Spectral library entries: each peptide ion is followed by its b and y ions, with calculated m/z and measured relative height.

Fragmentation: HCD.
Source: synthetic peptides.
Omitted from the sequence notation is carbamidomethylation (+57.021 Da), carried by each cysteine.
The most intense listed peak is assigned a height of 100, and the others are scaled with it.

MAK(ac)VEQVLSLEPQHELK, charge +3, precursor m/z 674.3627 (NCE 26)
147.113;10 "y1"
203.085;18 "b2"
260.197;12 "y2"
301.154;1 "b5^2+"
365.184;9 "b6^2+"
373.190;73 "b3"
376.208;22 "y6^2+"
389.239;5 "y3"
414.718;17 "b7^2+"
440.730;2 "y7^2+"
471.260;9 "b8^2+"
472.259;22 "b4"
497.272;6 "y8^2+"
514.776;14 "b9^2+"
526.298;9 "y4"
540.788;11 "y9^2+"
597.330;15 "y10^2+"
601.301;10 "b5"
646.864;10 "y11^2+"
654.357;5 "y5"
710.893;8 "y12^2+"
729.360;31 "b6"
751.410;100 "y6"
775.415;41 "y13^2+"
816.924;2 "b14^2+"
824.949;69 "y14^2+"
828.428;42 "b7"
880.452;33 "y7"
881.446;20 "b15^2+"
910.002;41 "y15^2+"
941.512;7 "b8"
945.520;30 "y16^2+"
993.536;25 "y8"
1028.544;4 "b9"
1080.568;64 "y9"
1193.652;25 "y10"
1292.721;7 "y11"

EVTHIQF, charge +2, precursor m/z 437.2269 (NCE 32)
166.086;100 "y1"
229.118;3 "b2"
294.145;3 "y2"
467.225;19 "b4"
544.288;5 "y4"
645.336;13 "y5"
708.367;5 "b6"

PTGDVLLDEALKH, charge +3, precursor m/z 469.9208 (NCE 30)
156.077;67 "y1"
199.108;14 "b2"
234.650;6 "y4^2+"
256.129;5 "b3"
284.172;29 "y2"
299.171;8 "y5^2+"
356.685;19 "y6^2+"
371.156;70 "b4"
397.256;16 "y3"
413.227;19 "y7^2+"
468.293;28 "y4"
469.769;14 "y8^2+"
470.225;100 "b5"
519.303;6 "y9^2+"
576.817;3 "y10^2+"
583.309;82 "b6"
597.336;27 "y5"
605.327;17 "y11^2+"
655.851;18 "y12^2+"
696.393;5 "b7"
712.362;72 "y6"
811.420;10 "b8"
825.446;37 "y7"
938.531;11 "y8"
940.462;2 "b9"
1011.499;2 "b10"
1037.599;2 "y9"

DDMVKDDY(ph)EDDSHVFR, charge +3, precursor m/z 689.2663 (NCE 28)
175.119;14 "y1"
231.061;17 "b2"
279.661;25 "y4^2+"
322.187;27 "y2"
323.177;38 "y5^2+"
362.102;44 "b3"
380.690;20 "y6^2+"
421.256;32 "y3"
438.204;14 "y7^2+"
461.170;9 "b4"
558.315;13 "y4"
589.265;3 "b5"
624.240;16 "y9^2+"
645.347;18 "y5"
681.754;9 "y10^2+"
739.267;49 "y11^2+"
760.374;12 "y6"
803.315;100 "y12^2+"
819.319;10 "b7"
823.272;12 "b13^2+"
852.849;27 "y13^2+"
872.806;8 "b14^2+"
875.401;19 "y7"
918.369;12 "y14^2+"
1004.443;7 "y8"
1062.349;3 "b8"
1191.391;3 "b9"
1306.418;9 "b10"
1421.445;8 "b11"
1477.527;3 "y11"

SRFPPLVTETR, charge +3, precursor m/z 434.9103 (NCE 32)
175.119;17 "y1"
196.108;4 "b3^2+"
244.140;10 "b2"
244.634;34 "b4^2+"
253.632;3 "y4^2+"
276.167;48 "y2"
293.161;12 "b5^2+"
349.703;2 "b6^2+"
391.209;100 "b3"
405.209;18 "y3"
488.262;10 "b4"
506.257;88 "y4"
585.314;2 "b5"
605.325;56 "y5"
698.398;60 "b6"
718.409;10 "y6"
797.467;5 "b7"
815.462;3 "y7"

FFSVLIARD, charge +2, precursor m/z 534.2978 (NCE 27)
290.146;2 "y2"
295.144;25 "b2"
361.183;10 "y3"
382.176;11 "b3"
474.267;22 "y4"
481.245;2 "b4"
587.351;39 "y5"
594.329;1 "b5"
686.420;16 "y6"
773.452;100 "y7"
920.520;10 "y8"

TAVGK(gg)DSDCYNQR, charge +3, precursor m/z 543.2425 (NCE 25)
173.092;40 "b2"
175.119;2 "y1"
272.160;5 "b3"
303.178;3 "y2"
370.661;3 "y5^2+"
417.220;9 "y3"
580.284;10 "y4"
650.273;13 "y9^2+"
678.784;65 "y10^2+"
728.318;100 "y11^2+"
740.314;8 "y5"
763.836;10 "y12^2+"
855.341;3 "y6"
942.373;5 "y7"
1057.400;9 "y8"

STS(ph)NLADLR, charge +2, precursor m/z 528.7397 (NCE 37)
175.119;10 "y1"
288.203;100 "y2"
403.230;13 "y3"
474.267;32 "y4"
587.351;20 "y5"
701.394;12 "y6"

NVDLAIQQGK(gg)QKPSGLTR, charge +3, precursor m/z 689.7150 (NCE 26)
214.119;18 "b2"
329.146;15 "b3"
379.730;1 "y7^2+"
442.230;6 "b4"
513.267;8 "b5"
564.828;1 "y9^2+"
593.339;8 "y10^2+"
626.351;2 "b6"
630.357;12 "y6"
657.368;8 "y11^2+"
721.397;22 "y12^2+"
758.452;1 "y7"
777.939;37 "y13^2+"
813.458;47 "y14^2+"
870.000;22 "y15^2+"
886.510;2 "y8"
927.513;100 "y16^2+"
977.047;1 "y17^2+"
1185.670;1 "y10"